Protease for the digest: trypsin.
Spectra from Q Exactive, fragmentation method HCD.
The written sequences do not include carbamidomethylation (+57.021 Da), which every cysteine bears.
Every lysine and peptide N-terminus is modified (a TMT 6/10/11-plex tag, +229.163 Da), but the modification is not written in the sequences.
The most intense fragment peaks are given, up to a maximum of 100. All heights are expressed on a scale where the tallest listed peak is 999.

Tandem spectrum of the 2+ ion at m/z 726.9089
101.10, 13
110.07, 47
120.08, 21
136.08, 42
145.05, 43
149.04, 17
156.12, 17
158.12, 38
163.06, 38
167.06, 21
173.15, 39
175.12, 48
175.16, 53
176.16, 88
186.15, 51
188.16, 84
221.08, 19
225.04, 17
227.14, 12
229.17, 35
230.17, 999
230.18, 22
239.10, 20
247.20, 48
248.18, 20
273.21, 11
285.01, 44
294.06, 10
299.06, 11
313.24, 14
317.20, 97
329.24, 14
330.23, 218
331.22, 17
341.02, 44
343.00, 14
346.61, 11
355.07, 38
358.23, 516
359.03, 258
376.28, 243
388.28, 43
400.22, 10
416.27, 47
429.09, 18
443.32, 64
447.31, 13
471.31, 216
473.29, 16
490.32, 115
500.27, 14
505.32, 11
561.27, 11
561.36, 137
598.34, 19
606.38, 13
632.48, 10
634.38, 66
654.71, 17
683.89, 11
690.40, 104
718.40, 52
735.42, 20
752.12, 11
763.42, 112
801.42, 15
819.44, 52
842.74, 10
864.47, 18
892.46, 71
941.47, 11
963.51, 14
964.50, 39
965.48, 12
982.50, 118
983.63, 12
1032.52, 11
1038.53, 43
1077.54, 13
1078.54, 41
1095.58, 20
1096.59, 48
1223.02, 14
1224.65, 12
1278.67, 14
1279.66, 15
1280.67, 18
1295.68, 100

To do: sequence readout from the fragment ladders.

Precursor m/z 726.9089, charge 2+, neutral mass 1451.803 Da.

y series, C-terminal end first, starting from the mass of water plus a proton (19.018):
y1 376.28: +357.26 = K(+229.16)
y2 490.32: +114.04 = N
y3 561.36: +71.04 = A
y4 690.40: +129.04 = E
y5 819.44: +129.04 = E
y6 982.50: +163.06 = Y
The whole peptide (MH+) lies 470.31 above the last y ion, matching possibly L/I + Q, after taking off the terminal +229.16 (order not shown)

Start at 1.007 (a proton) and follow the b series from the N-terminus:
b1 358.23: +357.22 = Q with the terminal +229.16
b2 471.31: +113.08 = L/I
b3 634.38: +163.07 = Y
b4 763.42: +129.04 = E
b5 892.46: +129.04 = E
b6 963.51: +71.05 = A
b7 1077.54: +114.03 = N
The whole peptide (MH+ - H2O) lies 357.26 above the last b ion, matching K(+229.16)

Peptide match QIYEEANK; calc. mass 1451.803 Da. The ladders do not distinguish L from I.

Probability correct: 0.99
Fragment ions: {"136.08": "Imm-Y", "230.17": "intact tag", "330.23": "a1", "358.23": "b1", "376.28": "y1", "443.32": "a2", "471.31": "b2", "473.29": "y2-NH3", "490.32": "y2", "561.36": "y3", "606.38": "a3", "634.38": "b3", "690.40": "y4", "718.40": "parent-NH3++", "735.42": "a4", "763.42": "b4", "819.44": "y5", "864.47": "a5", "892.46": "b5", "963.51": "b6", "964.50": "y6-H2O", "965.48": "y6-NH3", "982.50": "y6", "1077.54": "b7"}